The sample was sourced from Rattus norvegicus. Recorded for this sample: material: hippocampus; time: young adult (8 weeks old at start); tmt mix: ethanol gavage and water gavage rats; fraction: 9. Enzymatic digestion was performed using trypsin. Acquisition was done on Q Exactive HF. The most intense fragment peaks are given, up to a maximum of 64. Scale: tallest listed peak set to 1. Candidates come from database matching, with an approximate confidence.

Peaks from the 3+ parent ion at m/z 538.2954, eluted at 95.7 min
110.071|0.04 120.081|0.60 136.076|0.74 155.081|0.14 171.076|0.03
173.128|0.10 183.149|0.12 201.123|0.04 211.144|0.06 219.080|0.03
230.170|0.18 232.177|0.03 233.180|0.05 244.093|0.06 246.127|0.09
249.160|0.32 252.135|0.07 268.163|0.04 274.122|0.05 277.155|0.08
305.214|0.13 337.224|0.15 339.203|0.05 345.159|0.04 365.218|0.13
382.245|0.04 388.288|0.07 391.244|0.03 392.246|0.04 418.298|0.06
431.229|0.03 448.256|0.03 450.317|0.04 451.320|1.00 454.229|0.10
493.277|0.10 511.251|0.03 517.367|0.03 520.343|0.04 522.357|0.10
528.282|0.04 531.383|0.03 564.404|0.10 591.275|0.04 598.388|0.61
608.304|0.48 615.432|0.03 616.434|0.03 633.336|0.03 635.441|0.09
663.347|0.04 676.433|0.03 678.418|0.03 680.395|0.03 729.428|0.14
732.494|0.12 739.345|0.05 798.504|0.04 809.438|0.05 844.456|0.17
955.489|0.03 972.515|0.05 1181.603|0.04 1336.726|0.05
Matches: {"YLPGPLQDMFK(+304.21)": "near certain, 99%"}
Modified residues: a TMTpro tag on K11
Chemical formula: C70[13C]7H118N14[15N]2O19S
Calculated monoisotopic mass: 1611.8655 Da
Mass error: -0.7 ppm
Explained intensity: 71%
Cleavages seen: 8 of 10
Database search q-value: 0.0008
Precursor neutral mass: 1611.864 Da
Residues whose order the peaks leave open: Y1-L2, P3-G4
Identified fragments:
110.071|0.04(?) 120.081|0.60(imm F) 136.076|0.74(imm Y) 155.081|0.14(PG internal) 171.076|0.03(?)
173.128|0.10(?) 183.149|0.12(LP-CO internal) 201.123|0.04(?) 211.144|0.06(LP internal) 219.080|0.03(?)
230.170|0.18(?) 232.177|0.03(?) 233.180|0.05(?) 244.093|0.06(QD internal) 246.127|0.09(?)
249.160|0.32(a2) 252.135|0.07(PGP internal) 268.163|0.04(?) 274.122|0.05(?) 277.155|0.08(b2)
305.214|0.13(cleaved tag) 337.224|0.15(?) 339.203|0.05(PLQ internal) 345.159|0.04(?) 365.218|0.13(y3 2+)
382.245|0.04(?) 388.288|0.07(?) 391.244|0.03(?) 392.246|0.04(?) 418.298|0.06(?)
431.229|0.03(b4) 448.256|0.03(?) 450.317|0.04(?) 451.320|1.00(y1) 454.229|0.10(PLQD internal)
493.277|0.10(PGPLQ internal) 511.251|0.03(?) 517.367|0.03(?) 520.343|0.04(?) 522.357|0.10(?)
528.282|0.04(b5) 531.383|0.03(?) 564.404|0.10(?) 591.275|0.04(?) 598.388|0.61(y2)
608.304|0.48(PGPLQD internal) 615.432|0.03(?) 616.434|0.03(?) 633.336|0.03(?) 635.441|0.09(?)
663.347|0.04(?) 676.433|0.03(?) 678.418|0.03(?) 680.395|0.03(?) 729.428|0.14(y3)
732.494|0.12(?) 739.345|0.05(?) 798.504|0.04(?) 809.438|0.05(?) 844.456|0.17(y4)
955.489|0.03(y5-NH3) 972.515|0.05(y5) 1181.603|0.04(?) 1336.726|0.05(y9)